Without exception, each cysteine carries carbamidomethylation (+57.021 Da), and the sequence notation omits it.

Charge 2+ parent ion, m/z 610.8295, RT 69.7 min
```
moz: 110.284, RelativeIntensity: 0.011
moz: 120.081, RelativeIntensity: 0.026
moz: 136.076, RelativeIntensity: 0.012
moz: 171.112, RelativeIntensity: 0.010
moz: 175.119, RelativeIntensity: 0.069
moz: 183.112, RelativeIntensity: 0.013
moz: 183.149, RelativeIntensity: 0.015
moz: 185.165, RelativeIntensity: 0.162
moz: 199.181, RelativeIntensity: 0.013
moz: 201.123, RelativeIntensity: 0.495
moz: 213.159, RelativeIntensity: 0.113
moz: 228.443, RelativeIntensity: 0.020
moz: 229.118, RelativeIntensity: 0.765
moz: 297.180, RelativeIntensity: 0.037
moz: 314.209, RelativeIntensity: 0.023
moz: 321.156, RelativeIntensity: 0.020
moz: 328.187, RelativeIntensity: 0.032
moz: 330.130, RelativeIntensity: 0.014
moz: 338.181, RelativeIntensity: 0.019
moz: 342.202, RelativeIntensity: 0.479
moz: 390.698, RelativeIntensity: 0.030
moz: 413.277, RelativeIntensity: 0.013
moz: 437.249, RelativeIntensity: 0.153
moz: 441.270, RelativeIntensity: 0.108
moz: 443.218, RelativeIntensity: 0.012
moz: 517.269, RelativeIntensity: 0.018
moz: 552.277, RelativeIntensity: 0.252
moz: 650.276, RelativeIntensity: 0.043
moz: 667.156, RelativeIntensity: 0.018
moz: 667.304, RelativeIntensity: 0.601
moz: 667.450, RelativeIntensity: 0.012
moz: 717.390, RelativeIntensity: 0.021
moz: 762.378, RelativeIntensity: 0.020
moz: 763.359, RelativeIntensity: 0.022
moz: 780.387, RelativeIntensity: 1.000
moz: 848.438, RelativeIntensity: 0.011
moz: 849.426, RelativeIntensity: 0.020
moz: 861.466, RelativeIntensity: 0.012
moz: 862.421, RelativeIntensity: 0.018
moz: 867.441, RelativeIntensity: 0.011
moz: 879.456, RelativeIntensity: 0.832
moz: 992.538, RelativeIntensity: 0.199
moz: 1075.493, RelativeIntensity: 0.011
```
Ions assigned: y1 at 175.119; y2 at 338.181; y3 at 437.249; y4 at 552.277; y5 at 667.304; y6 at 780.387; y6^2+ at 390.698; y7 at 879.456; y8 at 992.538; b2 at 229.118; b3 at 342.202; b4 at 441.270; y2-NH3 at 321.156; y5-NH3 at 650.276; y6-H2O at 762.378; y6-NH3 at 763.359; a2 at 201.123; a3 at 314.209; a4 at 413.277; internal-IV-CO at 185.165; internal-IV at 213.159; internal-VLN(+0.98) at 328.187; internal-N(+0.98)DV at 330.130; imm. Y at 136.076
Plausible peptides:
1. DLIVLN(+0.98)DVYR 99%
Modified residues: deamidation on N6
Formula: C55H89N13O18
Calculated monoisotopic mass: 1219.6449 Da
Bond coverage: 8 of 9
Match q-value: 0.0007
Stretches of unproven order: D1-L2

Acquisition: Species of origin: Rattus norvegicus. Conditions of this sample: material: decellularized polycaprolactone fiber reinforced biotube. Digestion enzyme: trypsin. Mass spectrometer Orbitrap Fusion, fragmentation HCD.